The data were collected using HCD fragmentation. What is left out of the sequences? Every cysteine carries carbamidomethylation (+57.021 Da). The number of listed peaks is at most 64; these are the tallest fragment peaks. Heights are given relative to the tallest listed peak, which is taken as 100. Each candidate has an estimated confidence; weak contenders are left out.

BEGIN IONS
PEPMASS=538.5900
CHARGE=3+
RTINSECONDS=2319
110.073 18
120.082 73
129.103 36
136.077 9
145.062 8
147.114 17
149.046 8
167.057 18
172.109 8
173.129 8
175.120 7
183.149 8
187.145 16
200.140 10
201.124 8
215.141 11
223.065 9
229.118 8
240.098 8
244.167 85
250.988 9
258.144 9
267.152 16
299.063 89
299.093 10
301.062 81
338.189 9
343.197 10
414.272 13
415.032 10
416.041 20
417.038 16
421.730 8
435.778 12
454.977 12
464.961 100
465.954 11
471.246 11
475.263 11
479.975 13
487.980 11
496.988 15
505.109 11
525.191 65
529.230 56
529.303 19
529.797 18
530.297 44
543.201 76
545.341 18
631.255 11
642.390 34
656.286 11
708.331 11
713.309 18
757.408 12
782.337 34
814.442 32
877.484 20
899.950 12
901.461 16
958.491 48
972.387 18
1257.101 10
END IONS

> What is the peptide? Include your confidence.
HM[Oxidation]NGSLGSGDIDGLPK, probability 0.90

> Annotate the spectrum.
244.17 → y2
543.20 → b5
525.19 → b5-H2O
958.49 → y10
129.10 → y1-H2O
642.39 → y6
782.34 → b8-H2O
814.44 → y8
529.30 → y5
713.31 → b7
110.07 → immonium H
972.39 → b10
147.11 → y1
901.46 → y9
414.27 → y4
757.41 → y7
656.29 → b6
258.14 → int. GSL

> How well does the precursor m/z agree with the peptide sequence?
Calc. m/z 538.5911, error -2.1 ppm.

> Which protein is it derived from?
Single-stranded DNA-binding protein 3 (SSBP3, Q9BWW4), residues 330 to 345.